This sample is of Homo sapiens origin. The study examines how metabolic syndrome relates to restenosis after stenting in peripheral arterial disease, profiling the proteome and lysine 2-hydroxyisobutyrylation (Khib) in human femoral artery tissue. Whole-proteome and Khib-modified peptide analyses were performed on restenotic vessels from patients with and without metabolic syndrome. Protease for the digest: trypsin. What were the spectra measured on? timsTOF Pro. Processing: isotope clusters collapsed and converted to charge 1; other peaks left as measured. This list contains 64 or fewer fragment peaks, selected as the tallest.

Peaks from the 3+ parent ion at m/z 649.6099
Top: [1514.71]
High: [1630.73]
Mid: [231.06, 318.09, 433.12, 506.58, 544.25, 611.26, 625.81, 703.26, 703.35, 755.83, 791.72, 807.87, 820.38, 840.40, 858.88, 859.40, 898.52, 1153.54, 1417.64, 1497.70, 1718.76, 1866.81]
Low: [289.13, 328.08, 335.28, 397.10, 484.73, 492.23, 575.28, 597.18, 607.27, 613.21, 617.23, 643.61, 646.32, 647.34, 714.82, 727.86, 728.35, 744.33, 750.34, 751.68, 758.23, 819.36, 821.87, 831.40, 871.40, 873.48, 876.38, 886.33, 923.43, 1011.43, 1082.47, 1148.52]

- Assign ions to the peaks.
  231.06 is b2, 318.09 is b3, 433.12 is b4, 484.73 is y8^2, 613.21 is b6-H2O, 643.61 is precursor-H2O^3, 646.32 is y5, 840.40 is y7, 858.88 is y15^2, 1153.54 is y10, 1417.64 is y12, 1497.70 is y13-NH3, 1514.71 is y13

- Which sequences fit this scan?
  N(+0.98)DSDPTYGQQGHPN(+0.98)TWK (0.95)

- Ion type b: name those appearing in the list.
  b2, b3 and b4.